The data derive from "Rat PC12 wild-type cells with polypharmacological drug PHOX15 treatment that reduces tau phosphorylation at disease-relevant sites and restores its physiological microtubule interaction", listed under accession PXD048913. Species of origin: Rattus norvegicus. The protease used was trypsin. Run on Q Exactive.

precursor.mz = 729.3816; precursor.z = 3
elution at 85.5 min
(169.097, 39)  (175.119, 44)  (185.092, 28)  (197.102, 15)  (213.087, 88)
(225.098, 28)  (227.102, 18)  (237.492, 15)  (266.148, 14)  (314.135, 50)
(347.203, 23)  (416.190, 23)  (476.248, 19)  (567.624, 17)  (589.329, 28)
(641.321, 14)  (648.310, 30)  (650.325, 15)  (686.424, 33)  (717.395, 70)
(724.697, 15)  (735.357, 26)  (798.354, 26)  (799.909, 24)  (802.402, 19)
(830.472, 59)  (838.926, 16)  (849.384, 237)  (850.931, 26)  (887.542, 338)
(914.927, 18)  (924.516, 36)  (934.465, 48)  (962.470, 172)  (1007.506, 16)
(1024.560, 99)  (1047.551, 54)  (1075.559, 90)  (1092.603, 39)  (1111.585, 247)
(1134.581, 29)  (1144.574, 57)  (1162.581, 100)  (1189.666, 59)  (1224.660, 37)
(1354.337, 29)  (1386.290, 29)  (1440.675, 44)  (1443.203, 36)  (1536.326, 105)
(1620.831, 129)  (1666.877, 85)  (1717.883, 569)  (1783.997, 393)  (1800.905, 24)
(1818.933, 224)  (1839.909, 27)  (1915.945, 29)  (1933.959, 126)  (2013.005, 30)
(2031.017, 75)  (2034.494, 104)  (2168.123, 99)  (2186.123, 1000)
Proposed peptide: RQAYESNLISHGLQLEATR, very strong
Elemental formula: C93H152N30O31
Matched intensity: 43%
Bond coverage: 12 of 18
Neutral mass: 2185.123 Da
Residues the ladder does not order: R1-E5, S6-N7, A17-T18
Annotation: 2186.123 is precursor, 1111.585 is y10, 849.384 is b7, 962.470 is b8, 1162.581 is b10, 1024.560 is y9, 1075.559 is b9, 717.395 is y6, 830.472 is y7, 1144.574 is b10-18, 1047.551 is a9, 175.119 is y1, 1224.660 is y11, 2013.005 is y18-17, 648.310 is b5, 589.329 is y5, 347.203 is y3, 416.190 is b7-18^2+, 476.248 is y4, 650.325 is b11^2+, 641.321 is b11-18^2+
Looks chimeric with: ASPDTPPERVDENGPELLPR (3+), giving 1620.831 is y14, 1717.883 is y15, 1818.933 is y16, 1933.959 is y17, 2031.017 is y18